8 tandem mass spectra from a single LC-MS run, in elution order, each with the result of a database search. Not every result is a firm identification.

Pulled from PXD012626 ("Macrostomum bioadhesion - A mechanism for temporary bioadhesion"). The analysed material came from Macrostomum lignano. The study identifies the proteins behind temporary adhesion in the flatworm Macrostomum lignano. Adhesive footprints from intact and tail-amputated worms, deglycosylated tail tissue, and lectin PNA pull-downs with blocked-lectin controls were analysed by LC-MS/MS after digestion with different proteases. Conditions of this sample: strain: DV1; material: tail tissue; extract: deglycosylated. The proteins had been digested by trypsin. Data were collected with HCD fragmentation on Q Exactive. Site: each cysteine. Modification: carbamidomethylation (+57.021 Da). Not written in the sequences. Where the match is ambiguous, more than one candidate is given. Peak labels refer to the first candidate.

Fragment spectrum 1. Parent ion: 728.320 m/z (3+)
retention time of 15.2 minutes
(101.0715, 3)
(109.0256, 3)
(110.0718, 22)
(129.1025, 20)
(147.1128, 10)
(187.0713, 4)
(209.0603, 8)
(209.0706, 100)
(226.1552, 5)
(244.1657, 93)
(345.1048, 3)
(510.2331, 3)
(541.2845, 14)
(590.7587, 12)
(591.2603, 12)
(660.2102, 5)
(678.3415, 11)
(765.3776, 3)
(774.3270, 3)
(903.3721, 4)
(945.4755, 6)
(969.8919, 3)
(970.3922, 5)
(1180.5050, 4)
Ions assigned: 147.1128 [y1 +K], 244.1657 [y2 +P], 774.3270 [y8], 903.3721 [y9 +E], 541.2845 [b4], 678.3415 [b5 +H], 765.3776 [b6 +S], 1180.5050 [b11], 590.7587 [b11²⁺], 969.8919 [b19²⁺], 129.1025 [y1-H2O], 226.1552 [y2-H2O], 187.0713 [internal-GE], 345.1048 [internal-GGDD], 101.0715 [Q immonium], 110.0718 [H immonium], 591.2603 [b11²⁺ iso1], 970.3922 [b19²⁺ iso1]
Assignment: RQQQHSGGEGDVEGEGGDDPK at M+1 (probable)
Chemical formula: C85H132N30O38; Calculated mass: 2180.9319 Da; Precursor neutral mass: 2181.938 Da (M+1 peak); Order not fixed by the main ion series: R1-Q4, G7-D11, G14-D19

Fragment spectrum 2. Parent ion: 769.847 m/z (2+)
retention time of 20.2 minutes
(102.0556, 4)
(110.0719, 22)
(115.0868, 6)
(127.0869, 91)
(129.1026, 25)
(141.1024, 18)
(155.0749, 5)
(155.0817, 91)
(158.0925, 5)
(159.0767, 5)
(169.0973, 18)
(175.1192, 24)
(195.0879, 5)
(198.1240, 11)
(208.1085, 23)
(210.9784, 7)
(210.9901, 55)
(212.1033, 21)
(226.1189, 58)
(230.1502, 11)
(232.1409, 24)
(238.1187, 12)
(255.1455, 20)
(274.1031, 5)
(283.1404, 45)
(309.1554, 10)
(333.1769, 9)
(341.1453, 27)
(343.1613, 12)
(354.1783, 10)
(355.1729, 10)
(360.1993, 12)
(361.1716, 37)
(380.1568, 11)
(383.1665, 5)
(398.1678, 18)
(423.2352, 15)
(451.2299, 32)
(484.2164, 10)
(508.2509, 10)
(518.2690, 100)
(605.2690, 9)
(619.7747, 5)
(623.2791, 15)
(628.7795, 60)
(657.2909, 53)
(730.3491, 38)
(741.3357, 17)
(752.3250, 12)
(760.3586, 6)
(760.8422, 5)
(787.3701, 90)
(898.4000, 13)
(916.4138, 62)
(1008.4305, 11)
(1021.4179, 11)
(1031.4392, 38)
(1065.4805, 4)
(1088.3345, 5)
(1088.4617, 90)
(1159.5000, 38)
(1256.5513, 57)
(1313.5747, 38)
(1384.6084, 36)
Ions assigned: 175.1192 [y1 +R], 232.1409 [y2 +G], 360.1993 [y3 +Q], 518.2690 [y5 +GT], 730.3491 [y7 +PN(deam)], 787.3701 [y8 +G], 916.4138 [y9 +E], 1031.4392 [y10 +D], 1088.4617 [y11 +G], 1159.5000 [y12 +A], 1256.5513 [y13 +P], 628.7795 [y13²⁺], 1313.5747 [y14 +G], 657.2909 [y14²⁺], 1384.6084 [y15 +A], 741.3357 [y16²⁺ +P], 155.0817 [b2 +GP], 226.1189 [b3 +A], 283.1404 [b4 +G], 451.2299 [b6 +PA], 508.2509 [b7 +G], 623.2791 [b8 +D], 752.3250 [b9 +E], 1021.4179 [b12 +GPN(deam)], 158.0925 [y1-NH3], 898.4000 [y9-H2O], 619.7747 [y13-H2O²⁺], 208.1085 [b3-H2O], 605.2690 [b8-H2O], 127.0869 [a2], 198.1240 [a3], 255.1455 [a4], 423.2352 [a6], 760.8422 [prec-H2O²⁺], 141.1024 [internal-PA-CO], 159.0767 [internal-GT], 169.0973 [internal-PA], 274.1031 [internal-N(deam)GT], 341.1453 [internal-PAGD], 102.0556 [E immonium]
Assignment: GPAGPAGDEGPN(deam)GTQGR (secure)
Chemical formula: C61H95N21O26; Calculated mass: 1537.6757 Da; Precursor neutral mass: 1537.679 Da; Order not fixed by the main ion series: P11-N12, G13-T14

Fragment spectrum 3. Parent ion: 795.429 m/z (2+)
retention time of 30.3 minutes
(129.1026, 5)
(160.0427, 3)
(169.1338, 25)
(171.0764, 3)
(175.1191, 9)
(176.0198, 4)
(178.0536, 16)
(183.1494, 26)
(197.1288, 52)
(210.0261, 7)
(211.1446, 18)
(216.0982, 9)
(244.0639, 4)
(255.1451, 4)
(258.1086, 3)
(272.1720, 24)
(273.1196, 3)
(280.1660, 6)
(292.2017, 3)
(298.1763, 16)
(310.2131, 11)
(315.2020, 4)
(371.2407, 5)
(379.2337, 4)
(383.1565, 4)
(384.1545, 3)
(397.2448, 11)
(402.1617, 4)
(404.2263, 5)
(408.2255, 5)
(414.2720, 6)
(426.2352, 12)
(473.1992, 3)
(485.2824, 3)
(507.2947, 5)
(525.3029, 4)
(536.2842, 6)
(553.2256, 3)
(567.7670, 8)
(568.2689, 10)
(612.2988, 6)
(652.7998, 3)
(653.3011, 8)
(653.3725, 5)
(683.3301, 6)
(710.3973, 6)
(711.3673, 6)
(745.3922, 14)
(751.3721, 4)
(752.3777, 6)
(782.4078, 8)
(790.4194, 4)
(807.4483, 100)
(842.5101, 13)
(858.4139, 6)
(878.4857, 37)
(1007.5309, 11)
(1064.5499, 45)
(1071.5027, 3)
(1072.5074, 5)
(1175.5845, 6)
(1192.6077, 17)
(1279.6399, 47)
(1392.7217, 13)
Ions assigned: 175.1191 [y1 +R], 272.1720 [y2 +P], 371.2407 [y3 +V], 485.2824 [y4 +N], 653.3725 [y6 +PA], 710.3973 [y7 +G], 807.4483 [y8 +P], 404.2263 [y8²⁺], 878.4857 [y9 +A], 1007.5309 [y10 +E], 1064.5499 [y11 +G], 1192.6077 [y12 +Q], 1279.6399 [y13 +S], 1392.7217 [y14 +I], 745.3922 [y15²⁺ +P], 197.1288 [b2 +VP], 310.2131 [b3 +I], 397.2448 [b4 +S], 525.3029 [b5 +Q], 711.3673 [b7 +GE], 782.4078 [b8 +A], 255.1451 [y2-NH3], 790.4194 [y8-NH3], 1175.5845 [y12-NH3], 292.2017 [b3-H2O], 379.2337 [b4-H2O], 507.2947 [b5-H2O], 169.1338 [a2], 183.1494 [internal-PI-CO], 211.1446 [internal-PI], 216.0982 [internal-SQ], 258.1086 [internal-GEA], 273.1196 [internal-SQG], 280.1660 [internal-PIS-H2O], 298.1763 [internal-PIS], 402.1617 [internal-SQGE], 426.2352 [internal-PISQ], 536.2842 [internal-PGPANV], 612.2988 [internal-PISQGE]
Assignment: VPISQGEAPGPANVPR at M+1 (secure)
Chemical formula: C69H113N21O22; Calculated mass: 1587.8369 Da; Precursor neutral mass: 1588.843 Da (M+1 peak); Order not fixed by the main ion series: P11-A12

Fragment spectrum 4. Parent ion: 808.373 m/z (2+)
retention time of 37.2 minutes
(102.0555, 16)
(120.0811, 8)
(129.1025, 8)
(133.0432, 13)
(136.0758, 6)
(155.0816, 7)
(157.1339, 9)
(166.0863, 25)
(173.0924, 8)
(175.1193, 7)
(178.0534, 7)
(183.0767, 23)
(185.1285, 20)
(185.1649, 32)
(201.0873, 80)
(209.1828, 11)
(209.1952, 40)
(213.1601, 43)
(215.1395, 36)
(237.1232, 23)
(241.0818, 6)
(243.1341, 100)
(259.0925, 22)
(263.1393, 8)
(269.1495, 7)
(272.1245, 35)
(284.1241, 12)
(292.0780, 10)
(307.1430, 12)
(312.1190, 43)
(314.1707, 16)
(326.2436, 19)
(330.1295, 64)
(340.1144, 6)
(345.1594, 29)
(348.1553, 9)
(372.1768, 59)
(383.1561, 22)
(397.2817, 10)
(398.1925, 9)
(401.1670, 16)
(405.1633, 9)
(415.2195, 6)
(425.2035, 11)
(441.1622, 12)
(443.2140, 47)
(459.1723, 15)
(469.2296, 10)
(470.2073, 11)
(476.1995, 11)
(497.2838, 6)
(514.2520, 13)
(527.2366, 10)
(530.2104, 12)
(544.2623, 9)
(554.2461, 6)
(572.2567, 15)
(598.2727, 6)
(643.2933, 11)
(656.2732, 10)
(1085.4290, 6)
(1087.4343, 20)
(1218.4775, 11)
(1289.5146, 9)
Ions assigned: 307.1430 [y2 +CK], 470.2073 [y3 +Y], 656.2732 [y5 +AD], 1087.4343 [y10], 1218.4775 [y11 +M], 1289.5146 [y12 +A], 213.1601 [b2 +VI], 326.2436 [b3 +I], 397.2817 [b4 +A], 129.1025 [y1-H2O], 185.1649 [a2], 133.0432 [C(cam) immonium], 136.0758 [Y immonium]
Assignment: VIIAMGSATDADYCK at M+1 (favoured)
Precursor neutral mass: 1614.731 Da (M+1 peak)

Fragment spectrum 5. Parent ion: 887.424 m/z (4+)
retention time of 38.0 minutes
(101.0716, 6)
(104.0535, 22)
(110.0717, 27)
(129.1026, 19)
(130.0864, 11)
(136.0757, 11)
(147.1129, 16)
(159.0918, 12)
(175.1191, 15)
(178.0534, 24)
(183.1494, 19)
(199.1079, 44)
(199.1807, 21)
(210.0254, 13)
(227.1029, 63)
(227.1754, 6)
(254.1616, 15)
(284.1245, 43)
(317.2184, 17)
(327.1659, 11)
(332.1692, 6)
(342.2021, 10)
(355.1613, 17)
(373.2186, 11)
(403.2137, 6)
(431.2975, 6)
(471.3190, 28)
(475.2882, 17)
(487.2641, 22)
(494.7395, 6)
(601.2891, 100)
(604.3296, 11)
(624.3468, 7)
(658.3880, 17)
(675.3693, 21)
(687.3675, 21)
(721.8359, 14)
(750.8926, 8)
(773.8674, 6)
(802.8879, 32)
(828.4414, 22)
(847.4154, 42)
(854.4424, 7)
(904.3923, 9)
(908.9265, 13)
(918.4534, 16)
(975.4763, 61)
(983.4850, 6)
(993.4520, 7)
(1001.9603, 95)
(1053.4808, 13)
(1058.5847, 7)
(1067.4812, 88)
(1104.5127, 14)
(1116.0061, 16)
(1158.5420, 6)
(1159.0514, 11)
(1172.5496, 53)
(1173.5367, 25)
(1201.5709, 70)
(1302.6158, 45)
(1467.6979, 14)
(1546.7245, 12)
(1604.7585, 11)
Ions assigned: 147.1129 [y1 +K], 317.2184 [y3 +GI], 475.2882 [y5 +SA], 604.3296 [y6 +E], 675.3693 [y7 +A], 847.4154 [y9 +GD], 918.4534 [y10 +A], 975.4763 [y11 +G], 1104.5127 [y12 +E], 1201.5709 [y13 +P], 601.2891 [y13²⁺], 254.1616 [b2 +RP], 624.3468 [b6], 854.4424 [b8 +TE], 983.4850 [b9 +E], 1467.6979 [b15], 1604.7585 [b16 +H], 802.8879 [b16²⁺], 908.9265 [b18²⁺ +PD], 1001.9603 [b20²⁺ +AD], 1067.4812 [b21²⁺ +M], 1116.0061 [b22²⁺ +P], 1172.5496 [b23²⁺ +L], 129.1026 [y1-H2O], 130.0864 [y1-NH3], 993.4520 [b20-NH3²⁺], 199.1079 [internal-PE-CO], 227.1029 [internal-PE], 284.1245 [internal-PDA], 355.1613 [internal-PEGA], 104.0535 [M immonium], 110.0717 [H immonium]
Assignment: RPAAEVTEEAEAGGVHPDADMPLPEGAGDAESAGIK at M+2 (probable)
Chemical formula: C148H234N42O57S; Calculated mass: 3543.6424 Da; Precursor neutral mass: 3545.667 Da (M+2 peak); Order not fixed by the main ion series: R1-P2, A3-V6, T7-E8, A10-V15, P17-D18, A19-D20, G28-D29, S32-A33, G34-I35

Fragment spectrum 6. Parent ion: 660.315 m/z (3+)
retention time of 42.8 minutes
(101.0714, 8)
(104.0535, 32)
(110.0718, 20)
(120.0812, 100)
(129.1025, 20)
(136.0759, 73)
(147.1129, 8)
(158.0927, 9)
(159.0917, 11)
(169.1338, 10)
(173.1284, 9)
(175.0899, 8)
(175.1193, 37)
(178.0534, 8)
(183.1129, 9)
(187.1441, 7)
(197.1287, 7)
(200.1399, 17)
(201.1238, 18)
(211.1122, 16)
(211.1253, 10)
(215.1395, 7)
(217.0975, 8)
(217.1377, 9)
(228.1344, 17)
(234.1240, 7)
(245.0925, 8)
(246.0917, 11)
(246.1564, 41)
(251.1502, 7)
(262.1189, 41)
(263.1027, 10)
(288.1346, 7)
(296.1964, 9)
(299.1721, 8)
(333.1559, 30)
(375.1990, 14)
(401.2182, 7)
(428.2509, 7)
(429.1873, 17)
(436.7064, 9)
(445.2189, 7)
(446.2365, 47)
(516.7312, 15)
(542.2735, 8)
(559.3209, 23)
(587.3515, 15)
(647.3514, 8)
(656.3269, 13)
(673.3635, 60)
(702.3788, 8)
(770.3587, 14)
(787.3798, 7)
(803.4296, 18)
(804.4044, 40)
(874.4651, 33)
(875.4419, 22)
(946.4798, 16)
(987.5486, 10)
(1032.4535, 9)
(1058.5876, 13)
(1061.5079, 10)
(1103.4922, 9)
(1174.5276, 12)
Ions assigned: 175.1193 [y1 +R], 246.1564 [y2 +A], 375.1990 [y3 +E], 446.2365 [y4 +A], 559.3209 [y5 +L], 673.3635 [y6 +N], 804.4044 [y7 +M], 875.4419 [y8 +A], 946.4798 [y9 +A], 1061.5079 [y10 +D], 429.1873 [b3 +YQH], 542.2735 [b4 +L], 770.3587 [b6 +NN], 1032.4535 [b8 +FD], 516.7312 [b8²⁺], 1103.4922 [b9 +A], 1174.5276 [b10 +A], 158.0927 [y1-NH3], 787.3798 [y7-NH3], 200.1399 [internal-LN-CO], 228.1344 [internal-LN], 234.1240 [internal-NF-CO], 246.0917 [internal-MN], 251.1502 [internal-HL], 262.1189 [internal-NF], 263.1027 [internal-FD], 299.1721 [internal-NLA], 101.0714 [Q immonium], 104.0535 [M immonium], 110.0718 [H immonium], 120.0812 [F immonium], 136.0759 [Y immonium]
Assignment: YQHLNNFDAAMNLAEAR at M+1 (secure)
Chemical formula: C85H128N26O27S; Calculated mass: 1976.9163 Da; Precursor neutral mass: 1977.923 Da (M+1 peak); Order not fixed by the main ion series: Y1-H3

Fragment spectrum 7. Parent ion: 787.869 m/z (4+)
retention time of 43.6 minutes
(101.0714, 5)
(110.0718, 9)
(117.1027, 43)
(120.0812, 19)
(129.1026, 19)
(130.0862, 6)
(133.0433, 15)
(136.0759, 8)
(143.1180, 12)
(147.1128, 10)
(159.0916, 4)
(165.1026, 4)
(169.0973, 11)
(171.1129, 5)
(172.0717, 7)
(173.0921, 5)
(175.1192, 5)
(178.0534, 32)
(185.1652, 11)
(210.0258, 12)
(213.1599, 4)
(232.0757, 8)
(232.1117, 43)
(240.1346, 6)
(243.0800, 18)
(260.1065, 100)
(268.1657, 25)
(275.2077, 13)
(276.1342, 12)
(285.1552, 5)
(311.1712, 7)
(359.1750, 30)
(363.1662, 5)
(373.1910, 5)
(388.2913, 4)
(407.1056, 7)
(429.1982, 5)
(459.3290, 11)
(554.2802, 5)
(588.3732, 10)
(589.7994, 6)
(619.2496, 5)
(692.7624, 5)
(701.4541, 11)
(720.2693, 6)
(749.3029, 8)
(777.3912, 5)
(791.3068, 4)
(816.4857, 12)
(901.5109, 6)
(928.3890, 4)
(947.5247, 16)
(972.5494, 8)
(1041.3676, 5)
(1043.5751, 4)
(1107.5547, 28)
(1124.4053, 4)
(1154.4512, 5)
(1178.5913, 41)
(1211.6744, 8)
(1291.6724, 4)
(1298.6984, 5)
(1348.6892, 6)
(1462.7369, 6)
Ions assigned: 147.1128 [y1 +K], 275.2077 [y2 +K], 388.2913 [y3 +L], 459.3290 [y4 +A], 588.3732 [y5 +E], 701.4541 [y6 +I], 816.4857 [y7 +D], 947.5247 [y8 +M], 1107.5547 [y9 +C], 554.2802 [y9²⁺], 1178.5913 [y10 +A], 589.7994 [y10²⁺], 1291.6724 [y11 +L], 1348.6892 [y12 +G], 1462.7369 [y13 +N], 260.1065 [b2 +VC], 359.1750 [b3 +V], 928.3890 [b17²⁺], 129.1026 [y1-H2O], 130.0862 [y1-NH3], 232.1117 [a2], 143.1180 [internal-LG-CO], 171.1129 [internal-LG], 172.0717 [internal-NG], 173.0921 [internal-AT], 185.1652 [internal-VL-CO], 213.1599 [internal-VL], 232.0757 [internal-AC], 285.1552 [internal-NGL], 373.1910 [internal-CVL], 407.1056 [internal-CMD], 429.1982 [internal-DIEA], 101.0714 [Q immonium], 110.0718 [H immonium], 133.0433 [C(cam) immonium]
Assignment: VCVLGDQQHCDEATANGLACMDIEALKK at M+2 (secure)
Chemical formula: C128H212N38O46S4; Calculated mass: 3145.4301 Da; Precursor neutral mass: 3147.447 Da (M+2 peak); Order not fixed by the main ion series: V1-C2, L4-A15

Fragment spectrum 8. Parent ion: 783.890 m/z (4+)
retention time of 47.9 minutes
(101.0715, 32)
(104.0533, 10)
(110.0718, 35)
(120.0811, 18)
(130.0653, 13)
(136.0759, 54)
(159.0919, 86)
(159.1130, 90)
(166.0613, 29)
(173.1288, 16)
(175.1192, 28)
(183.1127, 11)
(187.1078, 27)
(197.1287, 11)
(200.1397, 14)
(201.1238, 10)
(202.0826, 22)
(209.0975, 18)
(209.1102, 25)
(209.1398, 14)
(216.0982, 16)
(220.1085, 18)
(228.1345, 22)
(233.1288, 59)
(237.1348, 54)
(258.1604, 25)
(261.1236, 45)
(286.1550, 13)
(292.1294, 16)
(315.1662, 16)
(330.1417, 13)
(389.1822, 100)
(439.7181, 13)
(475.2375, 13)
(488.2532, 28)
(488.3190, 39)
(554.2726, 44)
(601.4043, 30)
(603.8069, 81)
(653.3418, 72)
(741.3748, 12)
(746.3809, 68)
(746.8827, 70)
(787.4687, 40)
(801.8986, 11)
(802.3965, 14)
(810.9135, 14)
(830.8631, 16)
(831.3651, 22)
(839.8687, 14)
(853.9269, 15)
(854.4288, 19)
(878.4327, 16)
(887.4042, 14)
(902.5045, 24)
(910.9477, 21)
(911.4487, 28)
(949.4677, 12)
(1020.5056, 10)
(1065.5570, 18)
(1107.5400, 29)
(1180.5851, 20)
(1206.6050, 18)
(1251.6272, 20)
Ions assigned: 175.1192 [y1 +R], 488.3190 [y4 +SLL], 601.4043 [y5 +I], 787.4687 [y7 +GE], 902.5045 [y8 +D], 1065.5570 [y9 +Y], 1180.5851 [y10 +D], 1251.6272 [y11 +A], 741.3748 [y19³⁺], 237.1348 [b2 +VH], 746.8827 [b13²⁺], 810.9135 [b14²⁺ +Q], 801.8986 [b14-H2O²⁺], 802.3965 [b14-NH3²⁺], 209.1398 [a2], 101.0715 [Q immonium], 104.0533 [M immonium], 110.0718 [H immonium], 136.0759 [Y immonium]
Assignment: VHANDRDTIDKLNQQMADYDGEISLLR at M+2 (probable)
Chemical formula: C131H212N40O47S; Calculated mass: 3129.5149 Da; Precursor neutral mass: 3131.531 Da (M+2 peak); Order not fixed by the main ion series: V1-H2, A3-T8, I9-N13, Q15-M16, G21-E22, S24-L26